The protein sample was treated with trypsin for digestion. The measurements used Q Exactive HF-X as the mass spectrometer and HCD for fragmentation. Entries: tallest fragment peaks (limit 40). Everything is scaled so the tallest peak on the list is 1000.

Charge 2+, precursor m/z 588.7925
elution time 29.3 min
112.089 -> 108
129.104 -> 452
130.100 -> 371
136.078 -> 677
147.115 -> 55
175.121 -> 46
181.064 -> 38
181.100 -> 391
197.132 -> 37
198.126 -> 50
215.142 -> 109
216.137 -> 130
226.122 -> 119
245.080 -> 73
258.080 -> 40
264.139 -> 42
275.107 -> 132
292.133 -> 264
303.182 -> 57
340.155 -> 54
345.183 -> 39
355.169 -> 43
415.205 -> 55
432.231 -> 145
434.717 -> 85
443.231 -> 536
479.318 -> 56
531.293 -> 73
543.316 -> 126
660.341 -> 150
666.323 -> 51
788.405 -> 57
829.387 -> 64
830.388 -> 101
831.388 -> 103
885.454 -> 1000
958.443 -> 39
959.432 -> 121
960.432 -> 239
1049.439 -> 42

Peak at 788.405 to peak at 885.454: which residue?
A residue mass of 97.053, that of proline (P), matches the observed gap of 97.049.

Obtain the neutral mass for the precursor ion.
In daltons, 1175.570, from (m/z − 1.00728) × 2.

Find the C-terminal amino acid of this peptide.
R, that is, arginine.

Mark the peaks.
| m/z | ion |
|---|---|
| 112.089 | immonium R-NH3 |
| 136.078 | immonium Y |
| 175.121 | y1 |
| 198.126 | internal QP-CO |
| 226.122 | internal QP |
| 264.139 | a2 |
| 275.107 | b2-NH3 |
| 292.133 | b2 |
| 303.182 | y3 |
| 355.169 | internal PQE |
| 434.717 | y8-NH3²⁺ |
| 443.231 | y8²⁺ |
| 531.293 | y5 |
| 660.341 | y6 |
| 788.405 | y7 |
| 885.454 | y8 |

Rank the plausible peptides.
YQPQEVEAGR [0.99]

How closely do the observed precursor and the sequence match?
The error is +11.3 ppm, given a calculated m/z of 588.7858.